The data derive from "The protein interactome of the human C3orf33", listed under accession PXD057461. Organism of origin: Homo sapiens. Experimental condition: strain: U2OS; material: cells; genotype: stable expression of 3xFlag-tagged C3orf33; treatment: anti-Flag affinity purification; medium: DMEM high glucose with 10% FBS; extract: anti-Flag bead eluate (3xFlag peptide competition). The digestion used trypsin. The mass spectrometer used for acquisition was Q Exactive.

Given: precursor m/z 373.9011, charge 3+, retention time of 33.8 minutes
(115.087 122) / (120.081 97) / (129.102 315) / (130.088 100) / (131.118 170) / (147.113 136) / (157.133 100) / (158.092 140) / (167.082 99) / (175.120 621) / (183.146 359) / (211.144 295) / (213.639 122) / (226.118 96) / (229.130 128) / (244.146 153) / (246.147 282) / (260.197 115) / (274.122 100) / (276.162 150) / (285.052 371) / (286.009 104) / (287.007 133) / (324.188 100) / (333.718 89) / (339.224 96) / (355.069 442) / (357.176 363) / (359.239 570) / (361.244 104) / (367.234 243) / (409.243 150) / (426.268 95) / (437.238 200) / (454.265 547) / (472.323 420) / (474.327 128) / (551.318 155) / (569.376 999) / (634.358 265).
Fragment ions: {"175.120": "y1+ +R", "359.239": "y3+ +LA", "472.323": "y4+ +L", "569.376": "y5+ +P", "333.718": "y6++ +P", "454.265": "b4+", "551.318": "b5+ +P", "276.162": "b5++", "158.092": "y1-NH3+", "229.130": "y2-NH3+", "226.118": "b2-H2O+", "437.238": "b4-NH3+", "426.268": "a4+", "211.144": "internal-PL"}
Proposed peptide: DKPLPPLLAR [secure, 98%]
Chemical formula: C52H90N14O13
Calculated mass: 1118.6812 Da
Explained intensity: 49%
Cleavages seen: 5 of 9
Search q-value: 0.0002
Observed mass: 1118.681 Da
Residues whose order the peaks leave open: D1-L4, L8-A9